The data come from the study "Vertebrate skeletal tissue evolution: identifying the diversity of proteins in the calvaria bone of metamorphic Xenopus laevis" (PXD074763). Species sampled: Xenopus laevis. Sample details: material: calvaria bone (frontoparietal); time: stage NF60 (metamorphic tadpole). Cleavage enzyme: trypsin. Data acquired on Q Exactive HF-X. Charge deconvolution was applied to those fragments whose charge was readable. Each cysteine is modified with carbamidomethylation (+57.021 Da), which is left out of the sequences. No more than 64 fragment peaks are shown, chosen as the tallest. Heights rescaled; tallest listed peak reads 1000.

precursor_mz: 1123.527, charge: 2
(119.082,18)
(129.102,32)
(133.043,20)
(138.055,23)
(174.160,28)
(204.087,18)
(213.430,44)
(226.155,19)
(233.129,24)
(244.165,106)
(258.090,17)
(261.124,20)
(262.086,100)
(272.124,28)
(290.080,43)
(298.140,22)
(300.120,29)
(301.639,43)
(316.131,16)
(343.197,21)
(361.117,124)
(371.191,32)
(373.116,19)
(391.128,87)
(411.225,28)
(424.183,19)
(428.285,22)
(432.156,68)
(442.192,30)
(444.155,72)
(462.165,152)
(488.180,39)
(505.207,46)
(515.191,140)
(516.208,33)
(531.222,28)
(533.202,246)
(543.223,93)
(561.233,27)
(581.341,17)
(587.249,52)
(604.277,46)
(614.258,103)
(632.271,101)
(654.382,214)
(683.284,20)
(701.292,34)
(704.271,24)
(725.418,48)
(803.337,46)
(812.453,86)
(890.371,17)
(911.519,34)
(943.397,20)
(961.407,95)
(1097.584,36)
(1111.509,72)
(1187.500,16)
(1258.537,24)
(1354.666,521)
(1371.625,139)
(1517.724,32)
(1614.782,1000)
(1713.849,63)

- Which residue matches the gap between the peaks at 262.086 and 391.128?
  The step is 129.042; glutamate (E) has residue mass 129.043 and matches it.

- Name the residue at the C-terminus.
  It is lysine (K).

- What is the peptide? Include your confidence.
  - TCEAAVPYPCGEVSAPEALPK (prob. 99%)

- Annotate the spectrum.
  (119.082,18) n/a
(129.102,32) y1-H2O
(133.043,20) imm. C(cam)
(138.055,23) n/a
(174.160,28) n/a
(204.087,18) n/a
(213.430,44) n/a
(226.155,19) y2-H2O
(233.129,24) internal PY-CO
(244.165,106) y2
(258.090,17) internal PC
(261.124,20) internal PY
(262.086,100) b2
(272.124,28) internal EAA
(290.080,43) internal CE
(298.140,22) internal APE
(300.120,29) n/a
(301.639,43) n/a
(316.131,16) n/a
(343.197,21) n/a
(361.117,124) internal CEA
(371.191,32) internal EAAV
(373.116,19) b3-H2O
(391.128,87) b3
(411.225,28) internal PEAL
(424.183,19) n/a
(428.285,22) y4
(432.156,68) internal CEAA
(442.192,30) n/a
(444.155,72) b4-H2O
(462.165,152) b4
(488.180,39) n/a
(505.207,46) a5
(515.191,140) b5-H2O
(516.208,33) n/a
(531.222,28) n/a
(533.202,246) b5
(543.223,93) internal PCGEV
(561.233,27) n/a
(581.341,17) n/a
(587.249,52) n/a
(604.277,46) a6
(614.258,103) b6-H2O
(632.271,101) b6
(654.382,214) y6
(683.284,20) n/a
(701.292,34) n/a
(704.271,24) internal PYPCGE
(725.418,48) y7
(803.337,46) n/a
(812.453,86) y8
(890.371,17) n/a
(911.519,34) y9
(943.397,20) n/a
(961.407,95) n/a
(1097.584,36) y11
(1111.509,72) n/a
(1187.500,16) n/a
(1258.537,24) n/a
(1354.666,521) y13
(1371.625,139) n/a
(1517.724,32) y14
(1614.782,1000) y15
(1713.849,63) y16